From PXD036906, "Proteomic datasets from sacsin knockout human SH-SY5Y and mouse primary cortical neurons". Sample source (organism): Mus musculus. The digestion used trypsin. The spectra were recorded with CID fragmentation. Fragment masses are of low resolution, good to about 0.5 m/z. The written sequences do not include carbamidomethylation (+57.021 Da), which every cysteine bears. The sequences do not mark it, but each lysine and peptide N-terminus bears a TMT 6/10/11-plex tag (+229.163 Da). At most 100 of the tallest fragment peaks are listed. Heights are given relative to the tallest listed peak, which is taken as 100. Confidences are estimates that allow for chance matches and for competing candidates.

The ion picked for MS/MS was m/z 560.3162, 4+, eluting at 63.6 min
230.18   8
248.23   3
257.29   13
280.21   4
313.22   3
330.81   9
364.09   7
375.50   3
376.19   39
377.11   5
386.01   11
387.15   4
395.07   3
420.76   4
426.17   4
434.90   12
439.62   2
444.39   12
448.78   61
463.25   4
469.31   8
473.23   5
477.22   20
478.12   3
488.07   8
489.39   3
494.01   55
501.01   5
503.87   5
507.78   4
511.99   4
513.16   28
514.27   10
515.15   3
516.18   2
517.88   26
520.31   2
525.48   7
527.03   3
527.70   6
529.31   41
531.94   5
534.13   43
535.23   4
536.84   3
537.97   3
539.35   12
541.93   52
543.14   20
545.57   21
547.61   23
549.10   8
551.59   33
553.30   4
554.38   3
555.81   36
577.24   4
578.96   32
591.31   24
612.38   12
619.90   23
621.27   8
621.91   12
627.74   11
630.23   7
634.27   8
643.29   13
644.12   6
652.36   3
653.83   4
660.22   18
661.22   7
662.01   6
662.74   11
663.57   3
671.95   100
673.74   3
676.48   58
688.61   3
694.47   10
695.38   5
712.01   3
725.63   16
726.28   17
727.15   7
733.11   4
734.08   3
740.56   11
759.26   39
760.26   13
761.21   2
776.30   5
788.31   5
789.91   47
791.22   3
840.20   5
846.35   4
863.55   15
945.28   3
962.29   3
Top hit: LTWEHGEVGLVQFHK (99%)
PTMs: only the fixed ones
Molecular formula: C99[13C]8H162N24[15N]2O26
Mass error: -0.3 ppm
Share of listed intensity explained: 63%
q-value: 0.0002
Protein match: Semaphorin-4D (Sema4d, O09126)
Protein positions: 30-44
Residues whose order the peaks leave open: L1-W3
Peak labels: y10²⁺ = 671.95, b5²⁺ = 448.78, b10²⁺ = 676.48, y11³⁺ = 494.01, b7²⁺ = 541.93, b12²⁺ = 789.91, y7²⁺ = 529.31, y1 = 376.19, b4 = 759.26, parent-H2O⁴⁺ = 555.81, y8²⁺ = 578.96, y2 = 513.16, b8²⁺ = 591.31, b9²⁺ = 619.90, b6²⁺ = 477.22, y3 = 660.22, b11²⁺ = 726.28, b13²⁺ = 863.55, y9²⁺ or y3-NH3 = 643.29, y2²⁺ = 257.29, b4 13C = 760.26, b3-H2O = 612.38, y5²⁺ or b2 = 444.39, b14³⁺ = 621.91, y11²⁺ = 740.56, y2 13C = 514.27, y3²⁺ = 330.81, y3 13C = 661.22, b3 = 630.23, y4 = 788.31, y1 13C = 377.11